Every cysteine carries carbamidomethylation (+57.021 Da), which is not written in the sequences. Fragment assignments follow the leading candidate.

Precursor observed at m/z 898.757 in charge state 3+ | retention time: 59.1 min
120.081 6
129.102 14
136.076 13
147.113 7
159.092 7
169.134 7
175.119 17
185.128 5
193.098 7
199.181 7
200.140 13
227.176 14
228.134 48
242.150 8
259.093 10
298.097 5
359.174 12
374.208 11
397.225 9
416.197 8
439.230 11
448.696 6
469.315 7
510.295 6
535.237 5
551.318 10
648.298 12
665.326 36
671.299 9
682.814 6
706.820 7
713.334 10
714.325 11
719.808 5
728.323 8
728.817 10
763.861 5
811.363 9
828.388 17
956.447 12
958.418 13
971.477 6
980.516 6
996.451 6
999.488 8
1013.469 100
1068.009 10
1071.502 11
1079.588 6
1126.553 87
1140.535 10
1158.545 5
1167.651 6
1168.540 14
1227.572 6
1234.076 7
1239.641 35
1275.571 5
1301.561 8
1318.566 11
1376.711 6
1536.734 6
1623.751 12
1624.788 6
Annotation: 175.119 [y1 +R], 439.230 [y3 +TY], 665.326 [y5 +PE], 828.388 [y6 +Y], 956.447 [y7 +Q], 1013.469 [y8 +G], 1126.553 [y9 +I], 1239.641 [y10 +L], 1376.711 [y11 +H], 1536.734 [y12 +C], 1623.751 [y13 +S], 999.488 [y17++], 1068.009 [y18++ +H], 1168.540 [y21++ +GGS], 1234.076 [y22++ +M], 228.134 [b2 +(carb)-AL], 359.174 [b3 +M], 416.197 [b4 +G], 958.418 [b10], 1071.502 [b11 +I], 1158.545 [b12 +S], 1318.566 [b13 +C], 728.323 [b14++ +H], 648.298 [y5-NH3], 996.451 [y8-NH3], 1140.535 [b12-H2O], 200.140 [a2], 199.181 [internal LI-CO], 227.176 [internal LI], 298.097 [internal CH], 120.081 [imm F], 136.076 [imm Y]
Matches:
  (carb)-ALMGGSHGGFISCHLIGQYPETYR: 99%
Share of listed intensity explained: 71%
Cleavages seen: 17 of 23
Protein match: Acylamino-acid-releasing enzyme (APEH, P13798)
Residues: 582-605
Stretches of unproven order: A1-L2, G5-S6, G8-F10, P20-E21, T22-Y23

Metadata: The sample was prepared from Homo sapiens. Dissociation method: HCD.